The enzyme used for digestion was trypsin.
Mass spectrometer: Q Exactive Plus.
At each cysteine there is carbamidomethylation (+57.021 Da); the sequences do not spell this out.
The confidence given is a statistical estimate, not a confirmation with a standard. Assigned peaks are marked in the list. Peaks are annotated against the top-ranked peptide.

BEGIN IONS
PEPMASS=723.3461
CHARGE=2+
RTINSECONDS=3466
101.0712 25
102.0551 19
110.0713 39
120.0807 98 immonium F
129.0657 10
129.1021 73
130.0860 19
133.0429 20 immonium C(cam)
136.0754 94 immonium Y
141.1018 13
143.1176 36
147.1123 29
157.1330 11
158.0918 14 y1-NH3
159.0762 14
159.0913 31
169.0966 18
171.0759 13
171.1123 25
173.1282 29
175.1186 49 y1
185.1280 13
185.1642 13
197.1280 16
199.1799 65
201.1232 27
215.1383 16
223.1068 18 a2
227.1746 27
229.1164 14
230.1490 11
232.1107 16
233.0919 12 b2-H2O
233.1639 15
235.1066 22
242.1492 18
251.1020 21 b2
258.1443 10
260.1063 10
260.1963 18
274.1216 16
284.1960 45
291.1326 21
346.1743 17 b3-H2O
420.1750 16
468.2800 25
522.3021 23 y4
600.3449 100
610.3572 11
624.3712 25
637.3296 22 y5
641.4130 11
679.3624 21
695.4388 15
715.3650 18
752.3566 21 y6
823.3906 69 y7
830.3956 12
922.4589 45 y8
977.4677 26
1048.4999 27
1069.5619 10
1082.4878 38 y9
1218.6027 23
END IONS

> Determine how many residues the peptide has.
The peptide is 12 residues long.

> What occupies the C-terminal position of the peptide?
It is arginine (R).

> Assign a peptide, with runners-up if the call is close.
YSLCVADDSFLR
Confidence: 90%

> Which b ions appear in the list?
b2.

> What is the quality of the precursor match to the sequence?
The expected m/z is 723.3401, making the error +8.3 ppm.

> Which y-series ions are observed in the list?
y1, y4, y5, y6, y7, y8 and y9.

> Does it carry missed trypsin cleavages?
No, none.